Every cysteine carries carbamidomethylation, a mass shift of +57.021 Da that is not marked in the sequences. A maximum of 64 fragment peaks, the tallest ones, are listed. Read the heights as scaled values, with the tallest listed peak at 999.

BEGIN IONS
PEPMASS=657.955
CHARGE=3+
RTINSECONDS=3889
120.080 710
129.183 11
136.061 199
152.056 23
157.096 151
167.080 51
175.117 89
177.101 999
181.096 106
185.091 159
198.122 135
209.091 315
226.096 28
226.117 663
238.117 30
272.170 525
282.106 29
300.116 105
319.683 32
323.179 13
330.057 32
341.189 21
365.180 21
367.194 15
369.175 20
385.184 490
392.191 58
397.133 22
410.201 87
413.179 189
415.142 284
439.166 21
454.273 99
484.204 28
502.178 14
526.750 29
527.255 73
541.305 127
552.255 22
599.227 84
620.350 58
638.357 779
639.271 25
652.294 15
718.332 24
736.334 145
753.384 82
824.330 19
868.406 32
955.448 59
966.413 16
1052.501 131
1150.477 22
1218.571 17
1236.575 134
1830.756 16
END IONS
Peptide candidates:
* [Gln->pyro-Glu]-QPGFPQPSPSDDPSLS[Phospho]PR (prob. 0.99)
Mods: cyclisation to pyroglutamate on the N-terminus and phosphorylation on S16
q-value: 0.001
Taxon: Mus musculus
Peak identities: 120.080 is immonium F, 157.096 is internal PS-CO, 167.080 is internal PS-H2O, 175.117 is y1+, 181.096 is a2+, 185.091 is internal PS, 198.122 is internal PQ-CO, 209.091 is b2+, 226.117 is internal PQ, 238.117 is a3+, 272.170 is y2+, 282.106 is internal PSD-H2O, 300.116 is internal PSD, 319.683 is y6-H3PO4++, 341.189 is y3-H3PO4+, 369.175 is internal PSPS, 385.184 is a4+, 410.201 is internal PQPS, 413.179 is b4+, 415.142 is internal PSDD, 439.166 is y3+, 454.273 is y4-H3PO4+, 526.750 is y10-H3PO4++, 527.255 is internal PGFPQ, 541.305 is y5-H3PO4+, 552.255 is y4+, 599.227 is internal PSPSDD, 638.357 is y6-H3PO4+, 718.332 is y6-H2O+, 736.334 is y6+, 753.384 is y7-H3PO4+, 868.406 is y8-H3PO4+, 955.448 is y9-H3PO4+, 1052.501 is y10-H3PO4+, 1150.477 is y10+, 1236.575 is y12-H3PO4+

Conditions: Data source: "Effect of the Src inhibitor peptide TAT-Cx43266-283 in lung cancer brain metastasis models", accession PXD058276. The biological material was derived from Mus musculus. Conditions of this sample: extract: phosphopeptides (titanium dioxide enrichment). The peptides result from digestion with trypsin. Spectra were acquired on Q Exactive.